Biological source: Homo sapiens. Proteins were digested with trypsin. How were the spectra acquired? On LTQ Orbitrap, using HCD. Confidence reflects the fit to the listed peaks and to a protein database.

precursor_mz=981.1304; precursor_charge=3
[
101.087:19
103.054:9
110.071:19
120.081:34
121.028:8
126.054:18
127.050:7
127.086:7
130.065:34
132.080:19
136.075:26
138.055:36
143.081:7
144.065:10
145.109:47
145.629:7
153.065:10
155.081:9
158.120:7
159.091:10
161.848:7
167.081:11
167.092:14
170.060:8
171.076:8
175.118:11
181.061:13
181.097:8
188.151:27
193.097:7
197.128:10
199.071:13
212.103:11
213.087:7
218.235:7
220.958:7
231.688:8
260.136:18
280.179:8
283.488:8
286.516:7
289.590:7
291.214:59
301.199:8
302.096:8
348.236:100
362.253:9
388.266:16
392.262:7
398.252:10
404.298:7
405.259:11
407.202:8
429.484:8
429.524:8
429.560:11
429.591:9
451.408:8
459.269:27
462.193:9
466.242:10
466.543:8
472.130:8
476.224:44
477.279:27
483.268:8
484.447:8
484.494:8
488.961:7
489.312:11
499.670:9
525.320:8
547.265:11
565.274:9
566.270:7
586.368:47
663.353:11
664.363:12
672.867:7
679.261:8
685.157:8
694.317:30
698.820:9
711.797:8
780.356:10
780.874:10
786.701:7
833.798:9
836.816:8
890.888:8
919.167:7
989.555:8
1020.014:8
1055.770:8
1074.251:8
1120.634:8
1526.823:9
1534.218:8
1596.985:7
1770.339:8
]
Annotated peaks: y1 291.21, y2 348.24, y3 477.28, y4 663.35, b1 260.14, b2 407.20, b4 565.27, b5 694.32, b11++ 780.36, y3-H2O 459.27, b3-H2O 476.22, b4-H2O 547.27, a3 466.24, internal EDG 302.10, imm(F) 120.08, imm(Y) 136.08, imm(W) 159.09, intact tag 145.11
Best hit: (+144.10)-DFSAEYEEDGK(+144.10)YEGLQEWEGK(+144.10) (probable, 90%)
Modified residues: an iTRAQ 4-plex tag on the N-terminus, an iTRAQ 4-plex tag on K11 and an iTRAQ 4-plex tag on K21
Chemical formula: C123[13C]9H189N28[15N]3O45
Share of listed intensity explained: 36%
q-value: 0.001
From protein: Apolipoprotein B-100 (APOB, P04114)
Protein positions: 3953-3973
Order taken from the database: S3-A4, Y6-K11, Y12-E17